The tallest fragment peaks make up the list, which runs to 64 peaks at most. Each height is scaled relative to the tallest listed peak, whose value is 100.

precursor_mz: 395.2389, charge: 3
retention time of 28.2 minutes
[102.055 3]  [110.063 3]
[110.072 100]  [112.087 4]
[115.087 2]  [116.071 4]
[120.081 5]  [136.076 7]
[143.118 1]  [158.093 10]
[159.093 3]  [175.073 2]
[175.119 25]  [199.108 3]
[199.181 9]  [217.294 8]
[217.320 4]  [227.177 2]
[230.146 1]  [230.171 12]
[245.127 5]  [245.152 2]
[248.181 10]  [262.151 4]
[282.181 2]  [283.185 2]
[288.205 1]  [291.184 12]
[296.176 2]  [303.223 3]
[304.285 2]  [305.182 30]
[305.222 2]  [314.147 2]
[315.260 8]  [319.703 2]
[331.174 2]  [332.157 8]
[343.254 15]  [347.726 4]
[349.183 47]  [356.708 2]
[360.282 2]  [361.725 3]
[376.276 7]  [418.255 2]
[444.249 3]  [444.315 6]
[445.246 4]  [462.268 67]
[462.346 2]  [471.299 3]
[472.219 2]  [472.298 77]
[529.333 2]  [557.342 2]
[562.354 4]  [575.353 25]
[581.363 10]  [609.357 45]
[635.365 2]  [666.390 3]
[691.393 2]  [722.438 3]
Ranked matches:
- [TMT6plex]-IEHLISSR (99%)
Elemental formula: C49[13C]4H91N14[15N]O15
Explained intensity: 81%
Bond coverage: 7 of 7
Peak assignments: imm. H = 110.072; b2+ = 472.298; y4+ = 462.268; y3+ = 349.183; b3+ = 609.357; b3++ = 305.182; y1+ = 175.119; y5+ = 575.353; b1+ = 343.254; whole tag = 230.171; a3+ = 581.363; y1-NH3+ = 158.093; int. LI-CO = 199.181; y3-NH3+ = 332.157; a1+ = 315.260; y2-NH3+ = 245.127; imm. R-NH3 = 112.087; y2+ = 262.151; y4-NH3+ = 445.246; b4++ = 361.725; b4+ = 722.438; imm. E = 102.055; int. SS = 175.073; y5-H2O+ = 557.342; int. LI = 227.177; y6++ = 356.708; b3-H2O++ = 296.176; y3-H2O+ = 331.174

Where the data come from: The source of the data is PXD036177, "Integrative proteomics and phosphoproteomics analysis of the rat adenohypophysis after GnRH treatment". The sample is from Rattus norvegicus. Experimental condition: material: adenohypophysis; multiplexed conditions: negative control and GnRH (gonadorelin) treated. Cleaved with trypsin. Run on Q Exactive HF, fragmented with HCD.